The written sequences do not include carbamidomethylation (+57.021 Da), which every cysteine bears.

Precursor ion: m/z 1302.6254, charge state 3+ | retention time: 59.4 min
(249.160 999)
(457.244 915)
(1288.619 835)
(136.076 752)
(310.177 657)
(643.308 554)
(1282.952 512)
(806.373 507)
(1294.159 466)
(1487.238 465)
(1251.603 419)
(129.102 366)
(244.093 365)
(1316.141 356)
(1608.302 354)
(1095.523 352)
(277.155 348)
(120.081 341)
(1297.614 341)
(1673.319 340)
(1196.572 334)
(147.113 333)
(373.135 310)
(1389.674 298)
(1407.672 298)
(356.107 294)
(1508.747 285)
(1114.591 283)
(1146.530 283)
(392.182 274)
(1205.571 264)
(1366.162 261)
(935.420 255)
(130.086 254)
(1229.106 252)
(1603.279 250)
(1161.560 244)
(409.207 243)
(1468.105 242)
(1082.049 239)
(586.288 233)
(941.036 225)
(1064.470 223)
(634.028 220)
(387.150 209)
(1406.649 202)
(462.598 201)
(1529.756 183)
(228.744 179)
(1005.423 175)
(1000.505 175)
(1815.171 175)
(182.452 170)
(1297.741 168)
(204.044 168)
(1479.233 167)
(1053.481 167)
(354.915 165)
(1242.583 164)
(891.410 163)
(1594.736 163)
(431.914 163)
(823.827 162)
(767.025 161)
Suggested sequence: YIDQEELNK[Carbamyl]TKPIWTRNPDDITQEEYGEFYK
ID confidence: 40%
Other possibilities: YIDQEELNKTK[Carbamyl]PIWTRNPDDITQEEYGEFYK (30%); [Carbamyl]-YIDQEELNKTKPIWTRNPDDITQEEYGEFYK (20%)
From protein: Heat shock protein HSP 90-beta (HSP90AB1, P08238); Protein's organism: Homo sapiens; Neutral mass: 3904.854 Da
Assignments (top candidate):
a2	249.160
y3	457.244
imm. Y	136.076
y2	310.177
y5	643.308
y6	806.373
y1-H2O	129.102
b2	277.155
imm. F	120.081
y1	147.113
internal DQE	373.135
b3	392.182
y7	935.420
y1-NH3	130.086
y4	586.288
internal QEE	387.150
y11	1406.649
y20-NH3^2+	1242.583
b7	891.410

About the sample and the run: The origin of the sample is Homo sapiens. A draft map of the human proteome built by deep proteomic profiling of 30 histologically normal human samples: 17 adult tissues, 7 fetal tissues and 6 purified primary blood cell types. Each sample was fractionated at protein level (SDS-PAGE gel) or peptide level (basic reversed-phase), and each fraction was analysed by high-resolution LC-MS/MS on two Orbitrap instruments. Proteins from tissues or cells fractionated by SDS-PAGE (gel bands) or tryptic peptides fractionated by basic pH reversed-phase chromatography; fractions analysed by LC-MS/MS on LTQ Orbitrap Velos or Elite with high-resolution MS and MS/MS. Experimental condition: clinical group: histologically normal; time: fetal; material: ovary; extract: basic reversed-phase peptide fractionation; method: basic reversed-phase fractionation, LTQ Orbitrap Elite; fraction: 10. The proteins had been digested by trypsin. Ions fragmented via HCD.